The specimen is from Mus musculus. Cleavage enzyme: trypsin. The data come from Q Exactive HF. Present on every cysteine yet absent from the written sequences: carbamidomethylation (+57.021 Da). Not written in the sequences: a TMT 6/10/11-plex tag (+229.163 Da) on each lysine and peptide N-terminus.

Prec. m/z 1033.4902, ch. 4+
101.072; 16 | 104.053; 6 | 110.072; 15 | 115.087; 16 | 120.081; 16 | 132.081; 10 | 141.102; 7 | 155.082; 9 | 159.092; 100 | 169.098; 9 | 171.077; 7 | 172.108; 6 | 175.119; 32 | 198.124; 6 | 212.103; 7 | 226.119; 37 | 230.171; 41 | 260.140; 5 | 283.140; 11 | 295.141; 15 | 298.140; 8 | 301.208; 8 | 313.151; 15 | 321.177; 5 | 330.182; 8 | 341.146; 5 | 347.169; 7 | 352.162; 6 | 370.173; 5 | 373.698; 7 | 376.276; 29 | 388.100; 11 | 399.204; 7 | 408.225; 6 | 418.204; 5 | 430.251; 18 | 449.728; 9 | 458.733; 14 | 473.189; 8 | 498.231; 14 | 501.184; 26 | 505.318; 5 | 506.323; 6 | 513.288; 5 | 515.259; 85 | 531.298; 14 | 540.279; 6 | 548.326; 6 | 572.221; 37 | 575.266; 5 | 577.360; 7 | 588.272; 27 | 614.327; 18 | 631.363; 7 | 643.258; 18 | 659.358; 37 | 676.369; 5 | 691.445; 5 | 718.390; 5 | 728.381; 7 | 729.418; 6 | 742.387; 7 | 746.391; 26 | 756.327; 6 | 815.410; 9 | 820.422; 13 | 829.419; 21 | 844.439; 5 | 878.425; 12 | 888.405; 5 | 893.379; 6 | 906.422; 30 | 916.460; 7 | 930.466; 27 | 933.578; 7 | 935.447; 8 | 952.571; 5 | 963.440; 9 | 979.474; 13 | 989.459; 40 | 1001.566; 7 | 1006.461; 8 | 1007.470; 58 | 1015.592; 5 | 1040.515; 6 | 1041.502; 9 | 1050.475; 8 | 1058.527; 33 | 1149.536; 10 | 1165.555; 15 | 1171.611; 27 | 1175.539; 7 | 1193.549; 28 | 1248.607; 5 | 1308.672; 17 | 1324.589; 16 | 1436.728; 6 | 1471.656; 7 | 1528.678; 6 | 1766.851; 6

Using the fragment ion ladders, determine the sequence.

Taking the precursor at m/z 1033.4902 with its charge of 4+, we get a neutral mass of 4129.932 Da.

Starting from water plus a proton (19.018), the y series reads from the C-terminus:
y1 175.119: +156.101 = R
y3 347.169: +172.050 = a gap, perhaps D + G
y4 418.204: +71.035 = A
y5 515.259: +97.055 = P
y6 614.327: +99.068 = V
y7 742.387: +128.060 = Q
y8 829.419: +87.032 = S
y9 930.466: +101.047 = T
y10 1058.527: +128.061 = Q
y11 1171.611: +113.084 = L/I
y12 1308.672: +137.061 = H
y13 1436.728: +128.056 = Q
y(n) 1766.851: +330.123 = an unresolved gap
The whole peptide (MH+) lies 2364.09 above the last y ion, matching an unresolved gap

b fragments, read from the N-terminus, starting with one proton (1.007):
b1 301.208: +300.201 = A with the terminal +229.16
b2 430.251: +129.043 = E
b3 531.298: +101.047 = T
b4 659.358: +128.060 = Q
b5 746.391: +87.033 = S
b6 906.422: +160.031 = C(+57.02)
b7 1007.470: +101.048 = T
b8 1193.549: +186.079 = W
b9 1324.589: +131.040 = M
b10 1471.656: +147.067 = F
b11 1528.678: +57.022 = G

Across the two ladders, b 1528.678 to the complement of y 1766.851: 836.42 = an unresolved gap

Putting the steps together: AETQSCTWMFG[gap 836.42][gap 330.123]QHLQTSQVPA[gap 172.050]R. This is not a full sequence. Mass does not tell L from I, so L stands for either.

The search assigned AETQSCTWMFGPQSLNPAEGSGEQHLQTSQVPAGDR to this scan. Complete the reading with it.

PQSLNPAE accounts for the 836.42 gap (calc. 836.403).
GSGE accounts for the 330.123 gap (calc. 330.118).
GD accounts for the 172.050 gap (calc. 172.048).
Its calculated mass is 4129.906 Da, and the precursor gives 4129.932.

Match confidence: 99%
Peaks accounted for:
imm Q 101.07
imm M 104.05
imm H 110.07
imm F 120.08
internal PA-CO 141.10
internal GP 155.08
imm W 159.09
internal PA 169.10
y1 175.12
internal PQ-CO 198.12
internal NP 212.10
internal PQ 226.12
cleaved tag 230.17
internal GPQ 283.14
internal PQS-H2O 295.14
internal PAE 298.14
b1 301.21
internal PQS 313.15
internal PAGD 341.15
y3 347.17
internal GPQS 370.17
y4 418.20
b2 430.25
y5-NH3 498.23
b3-H2O 513.29
y5 515.26
b3 531.30
internal PQSLN 540.28
y6 614.33
a4 631.36
b4 659.36
a5 718.39
b5-H2O 728.38
y7 742.39
b5 746.39
y8 829.42
a6 878.43
b6-H2O 888.41
b6 906.42
y9 930.47
a7 979.47
b7-H2O 989.46
b7 1007.47
y10-H2O 1040.52
y10-NH3 1041.50
y10 1058.53
a8 1165.56
y11 1171.61
b8-H2O 1175.54
b8 1193.55
y12 1308.67
b9 1324.59
y13 1436.73
b10 1471.66
b11 1528.68
y17 1766.85